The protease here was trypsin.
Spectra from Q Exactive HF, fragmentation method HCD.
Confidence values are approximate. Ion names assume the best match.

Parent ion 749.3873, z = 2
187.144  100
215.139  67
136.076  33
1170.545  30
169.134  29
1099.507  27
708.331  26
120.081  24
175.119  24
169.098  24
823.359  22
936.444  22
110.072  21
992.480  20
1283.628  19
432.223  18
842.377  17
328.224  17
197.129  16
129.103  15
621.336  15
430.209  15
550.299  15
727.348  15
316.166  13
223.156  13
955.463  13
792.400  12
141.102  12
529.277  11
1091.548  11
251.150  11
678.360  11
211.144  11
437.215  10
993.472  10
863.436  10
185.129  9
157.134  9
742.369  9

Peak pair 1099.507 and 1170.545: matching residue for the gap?
The spacing of 71.038 matches alanine (A), whose residue mass is 71.037.

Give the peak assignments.
y1 (175.119); y5 (708.331); y6 (823.359); y7 (936.444); y8 (1099.507); y9 (1170.545); y10 (1283.628); b2 (215.139); b3 (328.224); b2-H2O (197.129); a2 (187.144); int IA-CO (157.134); int IA (185.129); Imm-F (120.081); Imm-Y (136.076)

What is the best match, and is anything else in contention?
TIIAYIDEQFER (confidence 99%)